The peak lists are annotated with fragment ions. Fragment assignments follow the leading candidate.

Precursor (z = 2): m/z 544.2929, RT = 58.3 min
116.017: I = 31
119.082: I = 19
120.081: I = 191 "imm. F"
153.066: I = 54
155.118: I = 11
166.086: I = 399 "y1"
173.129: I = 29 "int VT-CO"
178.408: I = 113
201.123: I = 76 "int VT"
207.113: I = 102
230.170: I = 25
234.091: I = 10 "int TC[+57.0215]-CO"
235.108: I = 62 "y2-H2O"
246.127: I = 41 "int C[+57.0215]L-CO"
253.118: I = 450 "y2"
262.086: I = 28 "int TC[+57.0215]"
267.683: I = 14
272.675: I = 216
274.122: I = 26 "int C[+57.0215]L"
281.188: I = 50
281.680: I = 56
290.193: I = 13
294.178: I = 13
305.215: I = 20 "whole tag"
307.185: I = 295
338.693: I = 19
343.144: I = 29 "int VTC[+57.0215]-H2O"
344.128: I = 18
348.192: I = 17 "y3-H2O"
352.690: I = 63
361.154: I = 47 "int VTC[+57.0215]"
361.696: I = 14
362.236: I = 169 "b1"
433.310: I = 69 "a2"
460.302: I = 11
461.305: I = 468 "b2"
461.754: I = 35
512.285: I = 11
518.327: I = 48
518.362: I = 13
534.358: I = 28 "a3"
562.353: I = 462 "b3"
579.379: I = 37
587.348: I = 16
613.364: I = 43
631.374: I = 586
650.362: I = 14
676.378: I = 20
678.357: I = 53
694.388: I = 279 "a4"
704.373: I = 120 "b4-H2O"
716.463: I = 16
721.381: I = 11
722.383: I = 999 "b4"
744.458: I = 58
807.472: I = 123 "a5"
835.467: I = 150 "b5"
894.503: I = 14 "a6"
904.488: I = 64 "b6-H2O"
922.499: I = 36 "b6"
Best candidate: [+304.2071]-GVTC[+57.0215]LSF
P(correct): 0.99
Other possibilities: none in contention
Chemical formula: C42[13C]7H79N9[15N]2O14S
Precursor error: +0.8 ppm
Share of listed intensity explained: 68%
Taxon: Homo sapiens
Precursor neutral mass: 1086.571 Da
Cleavage: one end was not made by the enzyme
Residues the ladder does not order: none

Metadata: The sample was obtained from Homo sapiens. Digestion: trypsin. Setup: Orbitrap Fusion Lumos, HCD.